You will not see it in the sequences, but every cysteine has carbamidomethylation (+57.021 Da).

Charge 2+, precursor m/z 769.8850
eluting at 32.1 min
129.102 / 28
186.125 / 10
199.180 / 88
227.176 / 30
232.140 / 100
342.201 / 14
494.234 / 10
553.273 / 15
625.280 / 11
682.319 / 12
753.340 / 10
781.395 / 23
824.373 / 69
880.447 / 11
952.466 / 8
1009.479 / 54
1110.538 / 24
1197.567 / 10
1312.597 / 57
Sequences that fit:
#1 LIDSTGKAQMFDGR	99%
PTMs: none; Molecular formula: C65H107N19O22S; Calculated mass: 1537.7559 Da; Precursor mass error: -0.3 ppm; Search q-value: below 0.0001; Neutral mass: 1537.755 Da; Residues the ladder does not order: F11-D12, G13-R14
Peaks accounted for: 186.125 int GK, 199.180 a2, 227.176 b2, 232.140 y2, 342.201 b3, 494.234 y4, 625.280 y5, 753.340 y6, 824.373 y7, 952.466 y8, 1009.479 y9, 1110.538 y10, 1197.567 y11, 1312.597 y12

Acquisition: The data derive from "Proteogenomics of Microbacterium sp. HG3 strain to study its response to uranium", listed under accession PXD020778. Material from Microbacterium sp. was analysed. Recorded for this sample: strain: HG3. The protease here was trypsin. Run on Q Exactive HF.